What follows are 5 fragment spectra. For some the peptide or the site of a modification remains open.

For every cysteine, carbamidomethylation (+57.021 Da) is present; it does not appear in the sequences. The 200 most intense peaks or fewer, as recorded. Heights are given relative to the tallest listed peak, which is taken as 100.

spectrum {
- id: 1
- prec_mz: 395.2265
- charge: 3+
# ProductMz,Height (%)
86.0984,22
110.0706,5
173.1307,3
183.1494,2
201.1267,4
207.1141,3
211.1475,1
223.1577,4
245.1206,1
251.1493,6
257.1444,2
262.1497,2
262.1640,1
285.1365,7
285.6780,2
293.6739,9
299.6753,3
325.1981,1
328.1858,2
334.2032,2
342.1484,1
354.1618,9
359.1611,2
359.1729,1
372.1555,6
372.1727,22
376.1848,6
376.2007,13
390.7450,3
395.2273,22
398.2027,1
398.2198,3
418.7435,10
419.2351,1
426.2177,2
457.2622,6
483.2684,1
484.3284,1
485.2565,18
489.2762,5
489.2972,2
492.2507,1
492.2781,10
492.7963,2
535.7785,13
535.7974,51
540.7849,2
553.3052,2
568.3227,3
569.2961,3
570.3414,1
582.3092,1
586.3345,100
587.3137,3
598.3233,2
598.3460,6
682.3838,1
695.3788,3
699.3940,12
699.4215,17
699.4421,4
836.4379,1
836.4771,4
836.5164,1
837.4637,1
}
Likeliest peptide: unknown

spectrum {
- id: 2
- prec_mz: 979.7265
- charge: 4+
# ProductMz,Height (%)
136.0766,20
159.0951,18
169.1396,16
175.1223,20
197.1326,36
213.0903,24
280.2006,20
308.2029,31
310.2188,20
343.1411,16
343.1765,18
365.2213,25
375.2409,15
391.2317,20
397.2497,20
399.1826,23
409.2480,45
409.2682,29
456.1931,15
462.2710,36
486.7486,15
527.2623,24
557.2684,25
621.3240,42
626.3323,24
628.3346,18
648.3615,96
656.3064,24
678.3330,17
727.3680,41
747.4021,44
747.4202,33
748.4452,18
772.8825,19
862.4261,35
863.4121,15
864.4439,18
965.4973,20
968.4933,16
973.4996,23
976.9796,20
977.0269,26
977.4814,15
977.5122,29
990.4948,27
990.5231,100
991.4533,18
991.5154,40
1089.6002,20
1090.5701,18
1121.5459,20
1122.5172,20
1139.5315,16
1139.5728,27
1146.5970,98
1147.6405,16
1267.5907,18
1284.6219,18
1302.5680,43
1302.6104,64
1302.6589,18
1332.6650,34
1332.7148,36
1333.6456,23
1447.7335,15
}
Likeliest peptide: none found

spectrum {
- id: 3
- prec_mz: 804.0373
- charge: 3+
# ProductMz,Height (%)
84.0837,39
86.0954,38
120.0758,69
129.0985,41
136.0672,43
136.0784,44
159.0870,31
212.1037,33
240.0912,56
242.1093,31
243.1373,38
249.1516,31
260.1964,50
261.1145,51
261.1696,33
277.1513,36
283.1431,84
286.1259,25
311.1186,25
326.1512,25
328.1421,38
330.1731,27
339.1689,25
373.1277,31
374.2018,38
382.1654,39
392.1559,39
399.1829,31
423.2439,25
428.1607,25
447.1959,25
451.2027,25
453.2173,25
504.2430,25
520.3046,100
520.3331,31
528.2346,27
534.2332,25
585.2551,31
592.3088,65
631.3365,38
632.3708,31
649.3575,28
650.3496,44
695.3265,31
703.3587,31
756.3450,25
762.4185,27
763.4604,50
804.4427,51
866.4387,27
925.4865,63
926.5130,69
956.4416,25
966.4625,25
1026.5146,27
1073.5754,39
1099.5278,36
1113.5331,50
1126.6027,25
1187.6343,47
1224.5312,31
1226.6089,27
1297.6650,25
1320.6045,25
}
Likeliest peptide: none found

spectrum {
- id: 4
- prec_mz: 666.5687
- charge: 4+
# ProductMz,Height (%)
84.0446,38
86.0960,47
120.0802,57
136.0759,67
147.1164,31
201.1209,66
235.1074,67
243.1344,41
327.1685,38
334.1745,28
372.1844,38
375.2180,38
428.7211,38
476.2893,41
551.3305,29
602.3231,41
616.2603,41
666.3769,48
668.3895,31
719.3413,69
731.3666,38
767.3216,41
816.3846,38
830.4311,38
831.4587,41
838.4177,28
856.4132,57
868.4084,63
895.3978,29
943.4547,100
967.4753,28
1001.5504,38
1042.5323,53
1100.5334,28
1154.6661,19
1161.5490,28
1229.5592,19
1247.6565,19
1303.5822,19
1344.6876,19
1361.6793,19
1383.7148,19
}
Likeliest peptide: IYQPEGEEGWLYGVVSHQDSITR, toss-up
What each peak is: y8 943.45, Imm-Y 136.08, y7 856.41, y9 1042.53, Imm-L/I 86.10, y4 476.29, Imm-E-H2O 84.04, y7^2 428.72, int LYG 334.17, y7-H2O 838.42, y12 1361.68

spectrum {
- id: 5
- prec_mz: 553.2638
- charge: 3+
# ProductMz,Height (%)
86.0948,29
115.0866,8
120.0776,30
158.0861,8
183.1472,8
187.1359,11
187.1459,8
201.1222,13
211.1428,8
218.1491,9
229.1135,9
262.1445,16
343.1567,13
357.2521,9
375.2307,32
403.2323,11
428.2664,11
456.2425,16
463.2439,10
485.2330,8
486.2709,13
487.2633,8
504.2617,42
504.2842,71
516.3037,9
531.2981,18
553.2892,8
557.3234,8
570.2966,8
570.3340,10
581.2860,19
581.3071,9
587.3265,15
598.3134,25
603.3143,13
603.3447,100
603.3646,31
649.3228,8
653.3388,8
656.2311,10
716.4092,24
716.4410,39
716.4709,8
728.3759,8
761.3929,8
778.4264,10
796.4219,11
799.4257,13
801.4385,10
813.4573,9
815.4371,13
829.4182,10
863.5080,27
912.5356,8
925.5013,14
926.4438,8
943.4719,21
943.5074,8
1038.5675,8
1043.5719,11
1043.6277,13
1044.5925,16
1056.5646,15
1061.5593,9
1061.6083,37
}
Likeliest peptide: EEAHTTDLKEEIDK, long shot; PIGSCVTNPCGPRSR, long shot
What each peak is for the leading candidate: y4 504.26, y3 375.23, Imm-L/I 86.09, y2 262.14, y6 761.39

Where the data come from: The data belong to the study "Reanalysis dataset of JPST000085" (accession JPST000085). The sample is from Homo sapiens. Cleavage enzyme: trypsin. The measurements were made on TripleTOF 5600.